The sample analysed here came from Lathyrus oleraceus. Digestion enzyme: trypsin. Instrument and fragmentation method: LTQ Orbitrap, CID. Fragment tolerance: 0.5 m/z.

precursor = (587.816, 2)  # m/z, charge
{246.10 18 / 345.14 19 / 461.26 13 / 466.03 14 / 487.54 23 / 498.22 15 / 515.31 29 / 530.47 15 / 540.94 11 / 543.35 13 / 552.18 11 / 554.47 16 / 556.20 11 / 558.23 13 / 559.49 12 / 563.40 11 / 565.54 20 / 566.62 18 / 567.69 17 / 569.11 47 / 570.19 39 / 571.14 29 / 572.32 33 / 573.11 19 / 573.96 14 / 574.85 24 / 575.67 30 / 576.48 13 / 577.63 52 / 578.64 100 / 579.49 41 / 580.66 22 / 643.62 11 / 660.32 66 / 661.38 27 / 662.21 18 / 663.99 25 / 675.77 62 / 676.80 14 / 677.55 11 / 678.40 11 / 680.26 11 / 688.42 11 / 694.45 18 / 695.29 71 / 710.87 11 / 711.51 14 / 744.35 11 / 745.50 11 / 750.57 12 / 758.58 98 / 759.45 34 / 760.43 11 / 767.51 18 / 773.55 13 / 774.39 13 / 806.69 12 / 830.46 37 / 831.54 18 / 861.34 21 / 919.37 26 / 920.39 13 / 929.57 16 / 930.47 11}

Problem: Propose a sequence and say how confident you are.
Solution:
* MNVAVAQNLSK: high

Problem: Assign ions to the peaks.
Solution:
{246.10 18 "b2" / 345.14 19 "b3" / 461.26 13 "y4" / 466.03 14 "unassigned" / 487.54 23 "unassigned" / 498.22 15 "b5-NH3" / 515.31 29 "b5" / 530.47 15 "unassigned" / 540.94 11 "unassigned" / 543.35 13 "unassigned" / 552.18 11 "unassigned" / 554.47 16 "unassigned" / 556.20 11 "unassigned" / 558.23 13 "unassigned" / 559.49 12 "unassigned" / 563.40 11 "unassigned" / 565.54 20 "unassigned" / 566.62 18 "unassigned" / 567.69 17 "unassigned" / 569.11 47 "unassigned" / 570.19 39 "unassigned" / 571.14 29 "unassigned" / 572.32 33 "unassigned" / 573.11 19 "unassigned" / 573.96 14 "unassigned" / 574.85 24 "unassigned" / 575.67 30 "unassigned" / 576.48 13 "unassigned" / 577.63 52 "unassigned" / 578.64 100 "p-H2O²⁺" / 579.49 41 "unassigned" / 580.66 22 "unassigned" / 643.62 11 "unassigned" / 660.32 66 "y6" / 661.38 27 "y6 13C" / 662.21 18 "unassigned" / 663.99 25 "unassigned" / 675.77 62 "unassigned" / 676.80 14 "unassigned" / 677.55 11 "unassigned" / 678.40 11 "unassigned" / 680.26 11 "unassigned" / 688.42 11 "unassigned" / 694.45 18 "unassigned" / 695.29 71 "unassigned" / 710.87 11 "unassigned" / 711.51 14 "unassigned" / 744.35 11 "unassigned" / 745.50 11 "unassigned" / 750.57 12 "unassigned" / 758.58 98 "unassigned" / 759.45 34 "y7" / 760.43 11 "y7 13C" / 767.51 18 "unassigned" / 773.55 13 "unassigned" / 774.39 13 "unassigned" / 806.69 12 "unassigned" / 830.46 37 "y8" / 831.54 18 "y8 13C" / 861.34 21 "unassigned" / 919.37 26 "unassigned" / 920.39 13 "unassigned" / 929.57 16 "y9" / 930.47 11 "y9 13C"}